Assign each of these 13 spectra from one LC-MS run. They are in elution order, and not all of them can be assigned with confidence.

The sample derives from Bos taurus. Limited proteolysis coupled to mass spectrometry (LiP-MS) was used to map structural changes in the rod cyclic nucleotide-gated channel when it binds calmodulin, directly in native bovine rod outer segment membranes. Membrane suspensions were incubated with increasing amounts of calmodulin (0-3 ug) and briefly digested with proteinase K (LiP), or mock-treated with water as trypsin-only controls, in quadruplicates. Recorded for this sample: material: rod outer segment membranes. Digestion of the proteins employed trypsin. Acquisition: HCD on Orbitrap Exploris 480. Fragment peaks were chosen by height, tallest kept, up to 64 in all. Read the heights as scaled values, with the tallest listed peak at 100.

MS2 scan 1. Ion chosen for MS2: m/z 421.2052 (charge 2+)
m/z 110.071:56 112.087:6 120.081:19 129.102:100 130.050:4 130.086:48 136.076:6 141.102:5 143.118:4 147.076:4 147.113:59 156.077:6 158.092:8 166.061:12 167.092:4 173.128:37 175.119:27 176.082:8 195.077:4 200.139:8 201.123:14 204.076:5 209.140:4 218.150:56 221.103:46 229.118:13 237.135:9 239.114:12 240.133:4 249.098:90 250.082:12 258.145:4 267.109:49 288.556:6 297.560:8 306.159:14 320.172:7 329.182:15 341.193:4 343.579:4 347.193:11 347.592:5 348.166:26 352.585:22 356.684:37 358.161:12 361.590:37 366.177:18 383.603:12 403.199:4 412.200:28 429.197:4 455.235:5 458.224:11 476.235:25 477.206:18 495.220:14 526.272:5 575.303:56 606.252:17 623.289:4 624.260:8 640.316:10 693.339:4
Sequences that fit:
  EHVEEAK, 99%
Modified residues: none; Monoisotopic mass: 840.3977 Da; Precursor mass error: -2.3 ppm; Protein's organism: Bos taurus; Neutral mass: 840.396 Da; Order taken from the database: none
Explained peaks:
y1: 147.11
y2: 218.15
y3: 347.19
y4: 476.24
y5: 575.30
y6²⁺: 356.68
b2: 267.11
b3: 366.18
b4: 495.22
b5: 624.26
y1-H2O: 129.10
y1-NH3: 130.09
y2-H2O: 200.14
y2-NH3: 201.12
y3-H2O: 329.18
y4-H2O: 458.22
b2-H2O: 249.10
b3-H2O: 348.17
b4-H2O: 477.21
b5-H2O: 606.25
a2: 239.11
parent-H2O²⁺: 412.20
internal HV-CO: 209.14
internal VE: 229.12
internal HV: 237.14
internal VEE: 358.16
internal VEEA: 429.20
imm H: 110.07

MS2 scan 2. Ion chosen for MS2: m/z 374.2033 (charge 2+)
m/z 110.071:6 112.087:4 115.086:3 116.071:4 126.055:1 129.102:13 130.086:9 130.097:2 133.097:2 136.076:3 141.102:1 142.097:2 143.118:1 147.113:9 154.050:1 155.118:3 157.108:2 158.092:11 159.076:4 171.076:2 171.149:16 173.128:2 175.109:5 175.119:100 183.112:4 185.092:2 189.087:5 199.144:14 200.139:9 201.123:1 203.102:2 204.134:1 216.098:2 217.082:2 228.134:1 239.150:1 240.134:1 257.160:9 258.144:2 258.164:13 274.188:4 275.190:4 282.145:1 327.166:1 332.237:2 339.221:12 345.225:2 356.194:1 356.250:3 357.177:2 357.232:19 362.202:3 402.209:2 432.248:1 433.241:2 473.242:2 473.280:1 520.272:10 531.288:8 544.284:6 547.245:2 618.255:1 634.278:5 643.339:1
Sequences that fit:
  NLSASQK, 80%
Neutral mass: 746.392 Da
Explained peaks:
y1: 147.11
y3: 362.20
y4: 433.24
y5: 520.27
b2: 228.13
y1-H2O: 129.10
y1-NH3: 130.09
y2-H2O: 257.16
y2-NH3: 258.14
a2: 200.14

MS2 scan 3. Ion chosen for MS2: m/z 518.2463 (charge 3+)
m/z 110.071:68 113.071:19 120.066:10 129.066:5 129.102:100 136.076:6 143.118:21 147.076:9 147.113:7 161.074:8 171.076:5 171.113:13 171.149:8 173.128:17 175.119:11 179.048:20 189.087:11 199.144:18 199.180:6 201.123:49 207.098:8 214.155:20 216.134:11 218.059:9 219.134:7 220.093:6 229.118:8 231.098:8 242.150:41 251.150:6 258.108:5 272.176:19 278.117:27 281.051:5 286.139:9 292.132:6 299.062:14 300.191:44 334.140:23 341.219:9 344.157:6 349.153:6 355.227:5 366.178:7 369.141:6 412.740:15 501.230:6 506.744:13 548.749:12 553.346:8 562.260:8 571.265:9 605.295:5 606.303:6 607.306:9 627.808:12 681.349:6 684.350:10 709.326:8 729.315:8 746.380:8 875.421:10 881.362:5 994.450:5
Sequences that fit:
  SKEEQELHDIHST, 70%
Neutral mass: 1551.717 Da
Explained peaks:
y1: 120.07
y2: 207.10
y3: 344.16
y6: 709.33
b2: 216.13
b9²⁺: 548.75
b10²⁺: 605.30
y2-H2O: 189.09
imm H: 110.07

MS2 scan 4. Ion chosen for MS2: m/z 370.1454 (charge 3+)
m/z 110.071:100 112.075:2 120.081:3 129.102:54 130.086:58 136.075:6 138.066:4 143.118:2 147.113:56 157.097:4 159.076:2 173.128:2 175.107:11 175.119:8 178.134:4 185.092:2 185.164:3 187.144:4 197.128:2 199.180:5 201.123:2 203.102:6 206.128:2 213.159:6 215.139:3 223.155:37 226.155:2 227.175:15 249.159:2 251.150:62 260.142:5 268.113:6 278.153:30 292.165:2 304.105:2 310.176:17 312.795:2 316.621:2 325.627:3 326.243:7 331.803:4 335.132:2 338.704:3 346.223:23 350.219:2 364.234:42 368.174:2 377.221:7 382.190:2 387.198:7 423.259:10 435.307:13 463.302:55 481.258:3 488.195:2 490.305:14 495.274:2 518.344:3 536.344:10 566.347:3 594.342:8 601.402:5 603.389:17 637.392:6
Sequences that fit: unknown
Neutral mass: 1107.414 Da

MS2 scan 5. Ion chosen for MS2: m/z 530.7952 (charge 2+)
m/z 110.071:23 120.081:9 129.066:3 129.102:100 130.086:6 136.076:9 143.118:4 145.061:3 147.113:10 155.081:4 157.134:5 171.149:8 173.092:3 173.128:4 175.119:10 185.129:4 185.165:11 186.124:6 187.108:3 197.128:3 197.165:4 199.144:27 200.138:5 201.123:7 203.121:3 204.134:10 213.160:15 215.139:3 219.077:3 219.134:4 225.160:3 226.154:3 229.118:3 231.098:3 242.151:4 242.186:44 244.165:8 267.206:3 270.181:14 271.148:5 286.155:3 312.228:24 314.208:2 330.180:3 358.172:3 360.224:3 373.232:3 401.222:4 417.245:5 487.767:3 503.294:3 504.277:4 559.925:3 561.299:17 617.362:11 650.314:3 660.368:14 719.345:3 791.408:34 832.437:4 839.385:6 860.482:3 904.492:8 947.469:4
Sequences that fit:
  [+57.0215]-VIMVGSGGVGK, 85%
Modified residues: carbamidomethylation on the N-terminus; Monoisotopic mass: 1059.5747 Da; Precursor mass error: +1.1 ppm; Neutral mass: 1059.576 Da; Order taken from the database: G8-V9
Explained peaks:
y1: 147.11
y2: 204.13
y4: 360.22
y5: 417.25
y6: 504.28
y7: 561.30
y8: 660.37
y9: 791.41
y10: 904.49
b2: 270.18
b3: 401.22
y1-NH3: 130.09
y2-H2O: 186.12
y2-NH3: 187.11
a1: 129.10
a2: 242.19
internal GS: 145.06

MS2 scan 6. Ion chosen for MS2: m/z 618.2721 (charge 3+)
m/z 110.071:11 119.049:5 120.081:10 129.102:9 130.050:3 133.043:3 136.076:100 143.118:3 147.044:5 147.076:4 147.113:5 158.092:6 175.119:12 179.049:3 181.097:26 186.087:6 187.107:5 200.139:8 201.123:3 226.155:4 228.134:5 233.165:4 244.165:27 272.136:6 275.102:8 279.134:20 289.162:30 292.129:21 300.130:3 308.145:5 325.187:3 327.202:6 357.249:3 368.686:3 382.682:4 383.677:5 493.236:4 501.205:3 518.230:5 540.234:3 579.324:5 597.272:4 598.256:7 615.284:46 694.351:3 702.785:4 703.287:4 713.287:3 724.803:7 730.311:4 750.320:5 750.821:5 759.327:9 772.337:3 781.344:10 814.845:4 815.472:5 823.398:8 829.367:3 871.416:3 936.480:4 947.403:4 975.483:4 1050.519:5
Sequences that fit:
  YQLSIHETEDPNDNR with a sodium ion in place of a proton (+21.982 Da) (unlocalised), 90%
Protein's organism: Bos taurus; Neutral mass: 1851.794 Da
Explained peaks:
y1: 175.12
y2: 289.16
y4: 518.23
y5: 615.28
y5²⁺: 308.15
y6: 730.31
y12²⁺: 724.80
y13²⁺: 781.34
b2: 292.13
y1-NH3: 158.09
y2-NH3: 272.14
y4-NH3: 501.21
y5-H2O: 597.27
y5-NH3: 598.26
y6-NH3: 713.29
y13-H2O²⁺: 772.34
b2-NH3: 275.10
internal LS: 201.12
imm H: 110.07
imm Y: 136.08

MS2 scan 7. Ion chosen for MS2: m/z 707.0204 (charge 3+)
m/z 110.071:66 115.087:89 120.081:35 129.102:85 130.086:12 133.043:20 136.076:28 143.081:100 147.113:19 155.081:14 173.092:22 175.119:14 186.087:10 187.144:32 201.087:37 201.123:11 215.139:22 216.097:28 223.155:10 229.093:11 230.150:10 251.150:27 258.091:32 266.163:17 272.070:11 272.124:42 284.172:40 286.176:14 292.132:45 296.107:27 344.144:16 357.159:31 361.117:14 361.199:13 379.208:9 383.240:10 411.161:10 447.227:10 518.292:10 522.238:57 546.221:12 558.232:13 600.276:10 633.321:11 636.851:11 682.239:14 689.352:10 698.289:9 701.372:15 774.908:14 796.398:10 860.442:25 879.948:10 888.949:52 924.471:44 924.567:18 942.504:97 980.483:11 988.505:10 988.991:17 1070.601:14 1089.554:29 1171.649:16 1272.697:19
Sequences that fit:
  AAEAGGNFETTKPGELYVHK, 99%
Modified residues: none; Monoisotopic mass: 2118.0382 Da; Precursor mass error: +0.6 ppm; Protein's organism: Bos taurus; Neutral mass: 2118.039 Da; Order taken from the database: G6-N7, P13-Y17
Explained peaks:
y1: 147.11
y2: 284.17
y3: 383.24
y8: 942.50
y9: 1070.60
y10: 1171.65
y11: 1272.70
y11²⁺: 636.85
y12²⁺: 701.37
y13²⁺: 774.91
y15²⁺: 860.44
y16²⁺: 888.95
y17²⁺: 924.47
y18²⁺: 988.99
b2: 143.08
b3: 272.12
y1-H2O: 129.10
y1-NH3: 130.09
y2-H2O: 266.16
y16-H2O²⁺: 879.95
y18-NH3²⁺: 980.48
a2: 115.09
internal PG: 155.08
internal AE-CO: 173.09
internal AGG: 186.09
internal AE: 201.09
internal GGN: 229.09
internal TK: 230.15
imm H: 110.07
imm F: 120.08
imm Y: 136.08

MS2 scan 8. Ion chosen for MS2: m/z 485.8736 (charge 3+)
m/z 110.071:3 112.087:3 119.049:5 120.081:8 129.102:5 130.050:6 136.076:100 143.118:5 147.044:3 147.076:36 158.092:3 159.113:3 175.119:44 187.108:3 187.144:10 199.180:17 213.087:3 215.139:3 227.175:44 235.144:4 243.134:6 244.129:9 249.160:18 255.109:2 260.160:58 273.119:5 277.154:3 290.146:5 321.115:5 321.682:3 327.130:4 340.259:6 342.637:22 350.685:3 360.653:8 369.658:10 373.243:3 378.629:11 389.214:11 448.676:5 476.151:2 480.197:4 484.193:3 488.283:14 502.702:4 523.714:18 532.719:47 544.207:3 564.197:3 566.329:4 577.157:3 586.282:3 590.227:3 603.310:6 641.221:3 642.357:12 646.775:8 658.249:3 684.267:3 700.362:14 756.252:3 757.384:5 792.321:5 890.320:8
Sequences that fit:
  YLDPNDPDVVDR, carrying a calcium ion in place of two protons (+37.947 Da) at an undetermined site, 90%
Protein's organism: Bos taurus; Neutral mass: 1454.599 Da
Explained peaks:
y1: 175.12
y2: 290.15
y3: 389.21
y4: 488.28
y5: 603.31
y6: 700.36
y6²⁺: 350.69
y8²⁺: 484.19
y9²⁺: 532.72
y11²⁺: 646.78
b2: 277.15
b6: 756.25
y1-NH3: 158.09
y2-NH3: 273.12
y5-NH3: 586.28
y9-H2O²⁺: 523.71
a2: 249.16
parent-NH3³⁺: 480.20
internal DP: 213.09
internal DPN: 327.13
internal PND[+37.9469]PD: 577.16
imm R-NH3: 112.09
imm Y: 136.08

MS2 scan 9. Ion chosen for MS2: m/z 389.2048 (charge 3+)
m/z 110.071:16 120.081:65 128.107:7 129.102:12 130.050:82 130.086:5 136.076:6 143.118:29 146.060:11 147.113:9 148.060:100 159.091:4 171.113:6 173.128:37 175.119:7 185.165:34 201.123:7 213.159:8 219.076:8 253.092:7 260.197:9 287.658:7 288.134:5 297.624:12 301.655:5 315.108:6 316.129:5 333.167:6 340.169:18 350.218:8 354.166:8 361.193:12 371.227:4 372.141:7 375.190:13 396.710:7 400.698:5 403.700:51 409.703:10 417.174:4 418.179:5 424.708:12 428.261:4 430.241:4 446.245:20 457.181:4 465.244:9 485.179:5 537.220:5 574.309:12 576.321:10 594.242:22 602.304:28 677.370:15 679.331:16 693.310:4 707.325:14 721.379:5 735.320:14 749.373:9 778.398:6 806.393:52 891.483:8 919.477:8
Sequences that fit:
  VIHDHFGIVE, 99%
Modified residues: none; Monoisotopic mass: 1164.5928 Da; Precursor mass error: -0.2 ppm; Neutral mass: 1164.593 Da; Order taken from the database: V1-I2
Explained peaks:
y1: 148.06
b2: 213.16
b3: 350.22
b4: 465.24
b5: 602.30
b5²⁺: 301.66
b6: 749.37
b6²⁺: 375.19
b7: 806.39
b7²⁺: 403.70
b8: 919.48
y1-H2O: 130.05
a2: 185.17
a5: 574.31
a6: 721.38
a7: 778.40
a8: 891.48
internal GI-CO: 143.12
internal GI: 171.11
internal HD: 253.09
internal DHFG: 457.18
internal HDHF: 537.22
imm H: 110.07
imm F: 120.08

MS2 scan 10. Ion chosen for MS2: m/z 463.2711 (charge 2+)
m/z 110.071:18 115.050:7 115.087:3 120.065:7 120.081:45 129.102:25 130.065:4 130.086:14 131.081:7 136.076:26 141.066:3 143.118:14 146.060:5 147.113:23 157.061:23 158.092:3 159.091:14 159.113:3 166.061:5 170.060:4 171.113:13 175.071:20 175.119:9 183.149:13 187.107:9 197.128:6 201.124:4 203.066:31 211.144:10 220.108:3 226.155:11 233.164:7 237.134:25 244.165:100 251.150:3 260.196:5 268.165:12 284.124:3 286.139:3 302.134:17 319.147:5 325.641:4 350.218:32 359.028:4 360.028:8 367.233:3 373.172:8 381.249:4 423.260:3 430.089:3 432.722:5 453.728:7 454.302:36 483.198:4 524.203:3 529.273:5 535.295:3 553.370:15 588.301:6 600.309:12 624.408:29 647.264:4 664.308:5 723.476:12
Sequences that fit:
  SDVAVPIPK, 99%
Modified residues: none; Monoisotopic mass: 924.5280 Da; Precursor mass error: -0.4 ppm; Protein's organism: Bos taurus; Neutral mass: 924.528 Da; Order taken from the database: S1-D2, P6-I7
Explained peaks:
y1: 147.11
y2: 244.17
y4: 454.30
y5: 553.37
y6: 624.41
y7: 723.48
b2: 203.07
b3: 302.13
b4: 373.17
y1-H2O: 129.10
y1-NH3: 130.09
y2-H2O: 226.16
b3-H2O: 284.12
a2: 175.07
internal AVP: 268.17
internal DVA: 286.14
internal VAVP: 367.23
internal AVPI: 381.25

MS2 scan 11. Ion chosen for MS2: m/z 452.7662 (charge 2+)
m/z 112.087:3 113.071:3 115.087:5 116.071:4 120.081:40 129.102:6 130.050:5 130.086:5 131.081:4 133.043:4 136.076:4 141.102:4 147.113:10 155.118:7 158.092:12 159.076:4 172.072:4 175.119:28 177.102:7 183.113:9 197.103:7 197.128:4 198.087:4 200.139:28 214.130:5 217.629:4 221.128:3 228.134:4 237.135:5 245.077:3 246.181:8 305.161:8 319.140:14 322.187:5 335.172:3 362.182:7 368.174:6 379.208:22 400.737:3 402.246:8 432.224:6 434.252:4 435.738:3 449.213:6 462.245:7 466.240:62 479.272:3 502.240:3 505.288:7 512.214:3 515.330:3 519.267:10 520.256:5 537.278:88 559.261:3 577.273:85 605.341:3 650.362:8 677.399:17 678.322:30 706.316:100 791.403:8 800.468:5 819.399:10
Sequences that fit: none found
Neutral mass: 903.518 Da

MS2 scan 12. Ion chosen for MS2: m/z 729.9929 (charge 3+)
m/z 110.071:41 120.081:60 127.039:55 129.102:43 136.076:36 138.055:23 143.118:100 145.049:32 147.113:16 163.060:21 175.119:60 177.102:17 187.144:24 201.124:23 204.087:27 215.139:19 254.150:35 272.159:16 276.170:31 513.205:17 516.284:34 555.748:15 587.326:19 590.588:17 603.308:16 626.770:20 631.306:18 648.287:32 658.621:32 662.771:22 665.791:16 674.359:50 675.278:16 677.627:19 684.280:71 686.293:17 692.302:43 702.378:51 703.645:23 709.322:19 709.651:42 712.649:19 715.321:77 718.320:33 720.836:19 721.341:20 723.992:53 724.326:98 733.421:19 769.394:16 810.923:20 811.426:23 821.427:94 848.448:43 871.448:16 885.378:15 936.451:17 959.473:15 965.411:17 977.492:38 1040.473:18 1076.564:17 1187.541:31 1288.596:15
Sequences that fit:
  LTGFHETSNINDFSAGVANR + a calcium ion in place of two protons (+37.947 Da) (site open), 90%
Neutral mass: 2186.957 Da
Explained peaks:
y1: 175.12
y5: 516.28
y6: 587.33
y7: 674.36
y8: 821.43
y9: 936.45
y16²⁺: 885.38
y18³⁺: 658.62
y19³⁺: 692.30
b2: 215.14
b3: 272.16
b9²⁺: 513.21
b11²⁺: 626.77
b12²⁺: 684.28
b3-H2O: 254.15
b12-H2O²⁺: 675.28
a2: 187.14
parent-H2O³⁺: 723.99
parent-NH3³⁺: 724.33
imm H: 110.07
imm F: 120.08

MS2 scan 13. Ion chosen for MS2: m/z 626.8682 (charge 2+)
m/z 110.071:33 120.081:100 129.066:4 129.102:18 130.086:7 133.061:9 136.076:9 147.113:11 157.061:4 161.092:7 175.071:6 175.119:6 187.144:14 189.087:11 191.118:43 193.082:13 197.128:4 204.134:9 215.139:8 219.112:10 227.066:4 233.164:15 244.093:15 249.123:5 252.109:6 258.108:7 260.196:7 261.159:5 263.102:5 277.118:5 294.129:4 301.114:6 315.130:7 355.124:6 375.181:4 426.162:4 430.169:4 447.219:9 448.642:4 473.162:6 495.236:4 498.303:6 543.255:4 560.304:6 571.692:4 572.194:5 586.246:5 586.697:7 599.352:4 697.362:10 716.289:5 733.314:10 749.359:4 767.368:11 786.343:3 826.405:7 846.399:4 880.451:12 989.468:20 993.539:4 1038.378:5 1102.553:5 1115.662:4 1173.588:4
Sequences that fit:
  HNETITAIILK, 80%
Neutral mass: 1251.722 Da
Explained peaks:
y1: 147.11
y2: 260.20
y10: 1115.66
b2: 252.11
b7: 767.37
b8: 880.45
b9: 993.54
y1-H2O: 129.10
y1-NH3: 130.09
b7-H2O: 749.36
b7-H2O²⁺: 375.18
imm H: 110.07